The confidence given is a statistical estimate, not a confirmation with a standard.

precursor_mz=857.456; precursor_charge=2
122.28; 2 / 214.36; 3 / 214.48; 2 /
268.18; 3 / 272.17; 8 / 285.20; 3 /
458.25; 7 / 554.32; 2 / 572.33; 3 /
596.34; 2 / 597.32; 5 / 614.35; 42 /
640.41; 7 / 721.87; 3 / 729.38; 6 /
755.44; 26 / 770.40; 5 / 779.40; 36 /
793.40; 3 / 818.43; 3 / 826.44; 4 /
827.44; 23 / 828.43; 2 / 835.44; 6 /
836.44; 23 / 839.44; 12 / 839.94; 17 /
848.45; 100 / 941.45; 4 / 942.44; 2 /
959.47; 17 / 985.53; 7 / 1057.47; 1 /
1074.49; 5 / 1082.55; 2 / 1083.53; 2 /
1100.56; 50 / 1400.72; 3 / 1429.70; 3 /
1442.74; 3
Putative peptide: KRLIEDTEDWRPR (near certain)
PTMs: none; Calculated monoisotopic mass: 1712.8958 Da; Explained intensity: 68%; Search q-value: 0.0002; From protein: PDZ and LIM domain protein 5 (PDLIM5, Q96HC4); Protein positions: 262-274
Fragment assignments: 272.17 = y2 +PR, 614.35 = y4 +WR, 729.38 = y5 +D, 959.47 = y7 +TE, 1074.49 = y8 +D, 1429.70 = y11 +LIE, 793.40 = y12^2+ +R, 285.20 = b2 +KR, 640.41 = b5 +LIE, 755.44 = b6 +D, 985.53 = b8 +TE, 1100.56 = b9 +D, 1442.74 = b11 +WR, 721.87 = b11^2+, 770.40 = b12^2+ +P, 596.34 = y4-H2O, 597.32 = y4-NH3, 941.45 = y7-H2O, 942.44 = y7-NH3, 1057.47 = y8-NH3, 268.18 = b2-NH3, 1082.55 = b9-H2O, 1083.53 = b9-NH3, 848.45 = prec-H2O^2+

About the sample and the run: Species sampled: Homo sapiens. Conditions of this sample: material: right atrium biopsy; clinical group: mitral valve regurgitation; fraction: 8. The proteins had been digested by trypsin. Spectra were recorded on Q Exactive using HCD fragmentation.